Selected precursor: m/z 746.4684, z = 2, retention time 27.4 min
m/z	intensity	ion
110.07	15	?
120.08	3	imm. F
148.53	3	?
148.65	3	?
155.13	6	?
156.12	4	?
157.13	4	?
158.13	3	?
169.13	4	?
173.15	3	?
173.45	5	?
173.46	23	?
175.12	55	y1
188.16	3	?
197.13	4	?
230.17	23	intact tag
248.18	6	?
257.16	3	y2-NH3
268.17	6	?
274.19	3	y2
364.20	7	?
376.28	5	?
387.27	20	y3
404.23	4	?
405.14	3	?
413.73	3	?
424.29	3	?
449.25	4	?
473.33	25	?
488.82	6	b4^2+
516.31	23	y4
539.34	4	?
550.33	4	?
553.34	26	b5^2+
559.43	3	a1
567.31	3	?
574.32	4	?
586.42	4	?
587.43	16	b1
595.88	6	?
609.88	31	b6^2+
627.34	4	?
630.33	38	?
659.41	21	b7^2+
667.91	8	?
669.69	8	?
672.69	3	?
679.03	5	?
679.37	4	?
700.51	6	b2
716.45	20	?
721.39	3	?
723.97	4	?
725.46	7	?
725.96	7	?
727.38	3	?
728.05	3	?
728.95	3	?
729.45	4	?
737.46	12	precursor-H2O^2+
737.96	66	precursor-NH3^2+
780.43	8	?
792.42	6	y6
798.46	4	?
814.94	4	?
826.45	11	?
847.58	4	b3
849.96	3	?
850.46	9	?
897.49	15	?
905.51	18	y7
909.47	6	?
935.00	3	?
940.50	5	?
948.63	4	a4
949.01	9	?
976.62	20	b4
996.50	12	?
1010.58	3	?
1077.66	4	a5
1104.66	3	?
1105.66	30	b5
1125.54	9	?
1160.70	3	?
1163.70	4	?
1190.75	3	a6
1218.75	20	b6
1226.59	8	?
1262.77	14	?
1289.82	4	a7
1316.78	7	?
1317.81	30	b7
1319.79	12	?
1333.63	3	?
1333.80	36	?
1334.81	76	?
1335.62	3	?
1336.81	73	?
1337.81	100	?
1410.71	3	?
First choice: [+229.1629]-K[+229.1629]LFEELVR
Estimated probability: 99%
Modified residues: a TMT 6/10/11-plex tag on the N-terminus and a TMT 6/10/11-plex tag on K1 | Calculated mass: 1490.9226 Da | Backbone bonds with an ion: 7 of 7 | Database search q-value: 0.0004 | Organism: Homo sapiens | Observed mass: 1490.922 Da

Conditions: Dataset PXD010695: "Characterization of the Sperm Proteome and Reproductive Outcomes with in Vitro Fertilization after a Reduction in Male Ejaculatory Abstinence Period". The sample was sourced from Homo sapiens. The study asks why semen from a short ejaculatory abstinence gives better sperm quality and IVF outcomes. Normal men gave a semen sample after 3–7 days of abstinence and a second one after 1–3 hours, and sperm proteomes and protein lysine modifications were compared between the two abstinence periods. The sample: material: sperm from semen; clinical group: normal. Protein cleavage by trypsin. Instrument: Orbitrap Fusion; fragmentation: HCD.